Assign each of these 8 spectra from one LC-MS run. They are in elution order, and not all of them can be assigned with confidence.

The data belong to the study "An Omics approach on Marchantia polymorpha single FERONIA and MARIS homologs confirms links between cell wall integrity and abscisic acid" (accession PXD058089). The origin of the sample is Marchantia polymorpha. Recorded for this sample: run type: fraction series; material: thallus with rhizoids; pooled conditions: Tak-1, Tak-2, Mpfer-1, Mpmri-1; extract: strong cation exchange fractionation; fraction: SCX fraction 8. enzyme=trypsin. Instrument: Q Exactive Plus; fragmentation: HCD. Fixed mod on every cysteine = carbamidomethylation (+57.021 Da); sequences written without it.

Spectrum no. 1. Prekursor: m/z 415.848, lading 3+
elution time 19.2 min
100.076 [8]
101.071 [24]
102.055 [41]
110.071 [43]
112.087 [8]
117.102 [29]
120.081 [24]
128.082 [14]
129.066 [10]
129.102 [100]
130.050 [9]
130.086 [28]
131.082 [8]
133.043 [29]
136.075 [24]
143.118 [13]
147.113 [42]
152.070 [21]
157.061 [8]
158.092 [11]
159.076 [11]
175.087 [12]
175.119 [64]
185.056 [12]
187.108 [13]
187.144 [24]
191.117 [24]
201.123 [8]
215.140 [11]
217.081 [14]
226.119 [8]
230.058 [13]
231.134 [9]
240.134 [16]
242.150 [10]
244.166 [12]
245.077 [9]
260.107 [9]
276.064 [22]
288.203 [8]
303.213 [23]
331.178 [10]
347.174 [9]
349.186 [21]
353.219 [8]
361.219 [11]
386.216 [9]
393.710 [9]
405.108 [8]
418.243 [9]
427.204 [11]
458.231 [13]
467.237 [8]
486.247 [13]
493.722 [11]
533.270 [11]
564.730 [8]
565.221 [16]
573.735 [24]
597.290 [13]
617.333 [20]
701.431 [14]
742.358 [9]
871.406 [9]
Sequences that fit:
* VCDEQQHW[Oxidation]K (prob. 75%)
Measured neutral mass: 1244.522 Da
Peaks accounted for: y1 at 147.11 | y2 at 349.19 | y3 at 486.25 | y5 at 742.36 | y6 at 871.41 | y7++ at 493.72 | y8++ at 573.74 | b2 at 260.11 | y1-H2O at 129.10 | y1-NH3 at 130.09 | y2-H2O at 331.18 | y6-H2O++ at 427.20 | y8-H2O++ at 564.73 | y8-NH3++ at 565.22 | int. CDE at 405.11 | immonium Q at 101.07 | immonium E at 102.06 | immonium H at 110.07 | immonium C(cam) at 133.04

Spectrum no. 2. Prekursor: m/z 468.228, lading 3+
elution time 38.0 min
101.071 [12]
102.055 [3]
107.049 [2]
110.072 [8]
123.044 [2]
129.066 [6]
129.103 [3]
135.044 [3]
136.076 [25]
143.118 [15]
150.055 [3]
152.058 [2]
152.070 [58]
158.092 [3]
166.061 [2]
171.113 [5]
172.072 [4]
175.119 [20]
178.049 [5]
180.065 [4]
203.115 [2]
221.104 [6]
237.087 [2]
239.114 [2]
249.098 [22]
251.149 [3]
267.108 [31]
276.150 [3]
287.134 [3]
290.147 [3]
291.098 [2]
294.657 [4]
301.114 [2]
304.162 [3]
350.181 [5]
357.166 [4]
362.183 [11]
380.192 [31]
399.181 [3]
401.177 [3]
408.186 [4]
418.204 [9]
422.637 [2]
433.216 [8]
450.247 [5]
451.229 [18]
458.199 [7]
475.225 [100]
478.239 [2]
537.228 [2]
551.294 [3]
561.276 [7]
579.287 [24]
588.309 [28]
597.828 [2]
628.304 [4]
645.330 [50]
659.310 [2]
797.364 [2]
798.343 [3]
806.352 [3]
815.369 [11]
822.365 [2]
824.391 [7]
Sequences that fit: no reliable match
Measured neutral mass: 1401.662 Da

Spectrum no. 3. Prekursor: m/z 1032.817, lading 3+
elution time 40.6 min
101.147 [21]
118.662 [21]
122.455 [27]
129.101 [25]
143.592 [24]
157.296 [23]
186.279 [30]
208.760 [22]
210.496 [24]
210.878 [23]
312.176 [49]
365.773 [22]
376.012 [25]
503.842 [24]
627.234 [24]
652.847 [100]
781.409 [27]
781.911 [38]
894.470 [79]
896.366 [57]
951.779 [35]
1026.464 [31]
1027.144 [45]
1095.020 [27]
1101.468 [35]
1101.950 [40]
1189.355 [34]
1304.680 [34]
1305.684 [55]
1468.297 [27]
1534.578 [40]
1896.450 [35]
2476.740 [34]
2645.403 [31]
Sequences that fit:
* KDDFDSAEHSETGDEKPALEPVKEEHR at M+1 (prob. 60%)
Measured neutral mass: 3095.429 Da (M+1 peak)
Peaks accounted for: y2 at 312.18 | y7 at 894.47 | y11 at 1304.68 | y11++ at 652.85 | y13++ at 781.41 | b14 at 1534.58 | b16++ at 896.37 | b20++ at 1101.47 | precursor-H2O+++ at 1026.46 | y13++ 13C at 781.91 | y11 13C at 1305.68

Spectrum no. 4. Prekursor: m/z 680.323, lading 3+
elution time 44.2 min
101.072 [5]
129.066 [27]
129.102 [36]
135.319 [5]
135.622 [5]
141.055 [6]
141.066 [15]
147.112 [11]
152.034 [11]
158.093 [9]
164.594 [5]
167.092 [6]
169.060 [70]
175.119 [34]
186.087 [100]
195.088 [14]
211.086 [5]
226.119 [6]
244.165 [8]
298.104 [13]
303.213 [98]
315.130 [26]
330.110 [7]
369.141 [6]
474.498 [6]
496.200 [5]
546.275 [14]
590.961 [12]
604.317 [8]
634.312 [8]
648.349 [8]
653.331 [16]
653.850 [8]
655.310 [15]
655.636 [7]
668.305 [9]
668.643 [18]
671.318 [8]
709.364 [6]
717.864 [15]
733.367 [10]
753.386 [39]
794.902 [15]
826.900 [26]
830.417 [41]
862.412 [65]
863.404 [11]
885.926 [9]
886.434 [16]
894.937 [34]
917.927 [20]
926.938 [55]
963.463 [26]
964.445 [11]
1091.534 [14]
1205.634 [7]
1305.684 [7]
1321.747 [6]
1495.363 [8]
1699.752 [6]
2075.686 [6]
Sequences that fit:
* GQEAM[Oxidation]AETLKTEEWDKR at M+1 (prob. 99%)
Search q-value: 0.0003 | Organism: Marchantia polymorpha | Measured neutral mass: 2037.947 Da (M+1 peak)
Peaks accounted for: y1 at 175.12 | y2 at 303.21 | y4 at 604.32 | y5 at 733.37 | y6 at 862.41 | y7 at 963.46 | y8 at 1091.53 | y8++ at 546.28 | y10 at 1305.68 | y10++ at 653.33 | y11++ at 717.86 | y12++ at 753.39 | y13++ at 826.90 | y15++ at 926.94 | b2 at 186.09 | b3 at 315.13 | y11-NH3++ at 709.36 | y13-CH4SO++ at 794.90 | y15-CH4SO++ at 894.94 | y15-H2O++ at 917.93 | b2-NH3 at 169.06 | b3-NH3 at 298.10 | b4-NH3 at 369.14 | a2 at 158.09 | immonium Q at 101.07

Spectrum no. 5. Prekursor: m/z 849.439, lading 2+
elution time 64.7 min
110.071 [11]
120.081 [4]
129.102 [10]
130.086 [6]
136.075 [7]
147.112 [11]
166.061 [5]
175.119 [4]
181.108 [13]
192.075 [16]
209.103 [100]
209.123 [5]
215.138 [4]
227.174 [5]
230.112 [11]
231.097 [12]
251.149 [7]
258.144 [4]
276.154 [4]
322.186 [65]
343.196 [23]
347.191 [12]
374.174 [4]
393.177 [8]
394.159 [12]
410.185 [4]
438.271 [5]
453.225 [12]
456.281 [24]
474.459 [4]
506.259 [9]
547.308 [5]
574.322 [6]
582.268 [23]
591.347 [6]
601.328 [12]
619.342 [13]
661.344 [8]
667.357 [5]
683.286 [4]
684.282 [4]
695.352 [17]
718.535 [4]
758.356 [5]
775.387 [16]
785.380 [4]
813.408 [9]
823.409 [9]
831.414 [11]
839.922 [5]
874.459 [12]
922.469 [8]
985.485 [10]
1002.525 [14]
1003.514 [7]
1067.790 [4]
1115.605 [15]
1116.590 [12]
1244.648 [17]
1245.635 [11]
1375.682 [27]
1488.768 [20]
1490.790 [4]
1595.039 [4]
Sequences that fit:
* AHLMEIQVNGGSIAEK at M+1 (prob. 99%)
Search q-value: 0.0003 | Organism: Marchantia polymorpha | Measured neutral mass: 1696.863 Da (M+1 peak)
Peaks accounted for: y1 at 147.11 | y2 at 276.15 | y3 at 347.19 | y5 at 547.31 | y7 at 661.34 | y8 at 775.39 | y9 at 874.46 | y10 at 1002.53 | y11 at 1115.61 | y12 at 1244.65 | y13 at 1375.68 | y14 at 1488.77 | b2 at 209.10 | b3 at 322.19 | b4 at 453.23 | b5 at 582.27 | b6 at 695.35 | b7 at 823.41 | b8 at 922.47 | y1-H2O at 129.10 | y1-NH3 at 130.09 | y2-H2O at 258.14 | y10-NH3 at 985.49 | a2 at 181.11 | a6 at 667.36 | precursor-H2O++ at 839.92 | int. HL at 251.15 | int. LME at 374.17 | immonium H at 110.07

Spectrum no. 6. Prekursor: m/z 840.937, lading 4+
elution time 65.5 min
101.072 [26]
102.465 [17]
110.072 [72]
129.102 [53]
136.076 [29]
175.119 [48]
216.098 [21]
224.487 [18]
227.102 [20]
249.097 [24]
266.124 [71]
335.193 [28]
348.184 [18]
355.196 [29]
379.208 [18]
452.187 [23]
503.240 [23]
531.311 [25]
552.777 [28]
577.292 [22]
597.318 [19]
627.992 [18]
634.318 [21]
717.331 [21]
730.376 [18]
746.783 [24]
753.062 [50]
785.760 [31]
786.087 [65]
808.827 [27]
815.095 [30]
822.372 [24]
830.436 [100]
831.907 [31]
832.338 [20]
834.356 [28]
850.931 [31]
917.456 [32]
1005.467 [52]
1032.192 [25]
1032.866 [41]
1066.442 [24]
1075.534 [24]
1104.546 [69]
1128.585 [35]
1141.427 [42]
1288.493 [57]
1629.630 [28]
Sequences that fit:
* HQADKPNVDVPEKIEPPAIQHVQEEPVSTK at M+1 (prob. 90%)
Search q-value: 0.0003 | Organism: Marchantia polymorpha | Measured neutral mass: 3359.719 Da (M+1 peak)
Peaks accounted for: y3 at 335.19 | y5 at 531.31 | y8 at 917.46 | y10++ at 577.29 | y15++ at 830.44 | y20++ at 1128.59 | y21+++ at 785.76 | y28+++ at 1032.19 | b2 at 266.12 | b4 at 452.19 | b9 at 1005.47 | b9++ at 503.24 | b10 at 1104.55 | b10++ at 552.78 | b15++ at 850.93 | b22+++ at 815.10 | y1-H2O at 129.10 | b2-NH3 at 249.10 | int. PE at 227.10 | int. PEK at 355.20 | int. IQH at 379.21 | int. PEKIE at 597.32 | immonium Q at 101.07 | immonium H at 110.07 | y21+++ 13C at 786.09

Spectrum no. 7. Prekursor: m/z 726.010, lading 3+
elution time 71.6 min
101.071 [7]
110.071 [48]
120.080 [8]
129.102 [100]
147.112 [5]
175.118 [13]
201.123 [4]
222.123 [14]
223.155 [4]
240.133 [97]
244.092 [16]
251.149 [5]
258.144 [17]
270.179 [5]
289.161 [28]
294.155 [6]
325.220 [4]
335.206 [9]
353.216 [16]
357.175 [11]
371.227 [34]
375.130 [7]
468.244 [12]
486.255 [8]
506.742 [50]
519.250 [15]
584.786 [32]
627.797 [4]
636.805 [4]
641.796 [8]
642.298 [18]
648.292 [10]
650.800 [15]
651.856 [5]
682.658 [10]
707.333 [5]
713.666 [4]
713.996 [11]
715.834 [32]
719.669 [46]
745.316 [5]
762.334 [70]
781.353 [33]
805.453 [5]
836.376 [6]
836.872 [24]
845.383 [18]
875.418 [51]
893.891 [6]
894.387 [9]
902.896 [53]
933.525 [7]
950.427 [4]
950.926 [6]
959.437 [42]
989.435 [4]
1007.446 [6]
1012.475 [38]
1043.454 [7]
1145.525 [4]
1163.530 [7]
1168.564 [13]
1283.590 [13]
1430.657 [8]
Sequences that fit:
* EKIDQMFDGVHINETENR at M+1 (prob. 99%)
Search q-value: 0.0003 | Measured neutral mass: 2175.008 Da (M+1 peak)
Peaks accounted for: y1 at 175.12 | y2 at 289.16 | y4 at 519.25 | y5 at 648.29 | y6 at 762.33 | y7 at 875.42 | y8 at 1012.48 | y8++ at 506.74 | y10 at 1168.56 | y10++ at 584.79 | y11 at 1283.59 | y11++ at 642.30 | y12 at 1430.66 | y12++ at 715.83 | y13++ at 781.35 | y14++ at 845.38 | y15++ at 902.90 | y16++ at 959.44 | y17+++ at 682.66 | b2 at 258.14 | b3 at 371.23 | b4 at 486.26 | b8 at 1007.45 | b10 at 1163.53 | b11++ at 650.80 | y14-H2O++ at 836.38 | y14-NH3++ at 836.87 | y15-H2O++ at 893.89 | y15-NH3++ at 894.39 | y16-H2O++ at 950.43 | y16-NH3++ at 950.93 | b2-H2O at 240.13 | b3-H2O at 353.22 | b4-H2O at 468.24 | b8-H2O at 989.44 | b10-H2O at 1145.53 | b11-H2O++ at 641.80 | precursor-H2O+++ at 719.67 | int. HI-CO at 223.16 | int. DQ at 244.09 | int. HI at 251.15 | int. GVH at 294.16 | int. IDQ at 357.18 | int. DQM at 375.13 | immonium Q at 101.07 | immonium H at 110.07 | immonium F at 120.08

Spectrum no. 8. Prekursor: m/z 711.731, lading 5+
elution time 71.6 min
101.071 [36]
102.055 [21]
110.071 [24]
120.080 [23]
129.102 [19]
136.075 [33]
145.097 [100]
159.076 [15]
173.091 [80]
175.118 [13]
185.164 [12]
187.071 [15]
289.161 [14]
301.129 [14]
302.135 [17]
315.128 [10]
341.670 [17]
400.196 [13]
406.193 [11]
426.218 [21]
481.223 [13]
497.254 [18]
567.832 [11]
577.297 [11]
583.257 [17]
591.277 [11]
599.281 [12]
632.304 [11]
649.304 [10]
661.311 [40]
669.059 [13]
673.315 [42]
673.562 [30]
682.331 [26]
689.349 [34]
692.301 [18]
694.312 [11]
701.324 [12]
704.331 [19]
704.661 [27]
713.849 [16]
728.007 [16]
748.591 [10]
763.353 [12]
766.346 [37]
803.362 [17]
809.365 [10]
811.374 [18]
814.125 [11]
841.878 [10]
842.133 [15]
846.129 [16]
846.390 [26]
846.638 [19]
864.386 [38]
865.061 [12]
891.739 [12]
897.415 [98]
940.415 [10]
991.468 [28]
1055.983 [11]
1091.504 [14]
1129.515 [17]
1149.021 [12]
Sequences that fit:
* TAEYVHYPPAQDAESVVERNDELEEGQAHGGR at M+1 (prob. 98%)
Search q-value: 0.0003 | Measured neutral mass: 3553.619 Da (M+1 peak)
Peaks accounted for: y1 at 175.12 | y3 at 289.16 | y4 at 426.22 | y5 at 497.25 | y7 at 682.33 | y7++ at 341.67 | y8 at 811.37 | y8++ at 406.19 | y9 at 940.42 | y16+++ at 599.28 | y17+++ at 632.30 | y18++ at 991.47 | y18+++ at 661.31 | y19++ at 1055.98 | y19+++ at 704.33 | y20++ at 1091.50 | y20+++ at 728.01 | y21++ at 1149.02 | y21+++ at 766.35 | y24+++ at 865.06 | y25+++ at 897.42 | b2 at 173.09 | b3 at 302.14 | b6 at 701.32 | b7 at 864.39 | b8++ at 481.22 | b10 at 1129.52 | y11-NH3++ at 583.26 | a2 at 145.10 | int. DA-CO at 159.08 | int. DA at 187.07 | int. HY at 301.13 | int. AQD at 315.13 | int. YVH at 400.20 | immonium Q at 101.07 | immonium E at 102.06 | immonium H at 110.07 | immonium Y at 136.08 | y19+++ 13C at 704.66